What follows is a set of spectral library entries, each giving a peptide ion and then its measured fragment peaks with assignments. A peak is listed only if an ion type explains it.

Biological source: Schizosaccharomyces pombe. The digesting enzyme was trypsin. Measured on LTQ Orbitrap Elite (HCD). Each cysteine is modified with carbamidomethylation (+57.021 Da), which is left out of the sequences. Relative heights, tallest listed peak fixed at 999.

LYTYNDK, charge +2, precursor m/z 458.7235
- 129.102 | 27 y1-H2O;
- 130.086 | 17 y1-NH3;
- 136.075 | 420 immonium Y;
- 147.112 | 37 y1;
- 237.123 | 37 internal-YT-CO;
- 249.160 | 580 a2;
- 262.139 | 47 y2;
- 265.118 | 43 internal-YT;
- 277.154 | 118 b2;
- 358.171 | 14 y3-H2O;
- 359.158 | 21 y3-NH3;
- 376.182 | 134 y3;
- 393.175 | 39 y6-H2O++;
- 402.179 | 17 y6++;
- 449.719 | 127 precursor-H2O++;
- 494.189 | 40 internal-TYND;
- 539.244 | 124 y4;
- 622.282 | 35 y5-H2O;
- 640.293 | 999 y5;
- 785.346 | 152 y6-H2O;
- 803.356 | 415 y6
Est. probability: 99%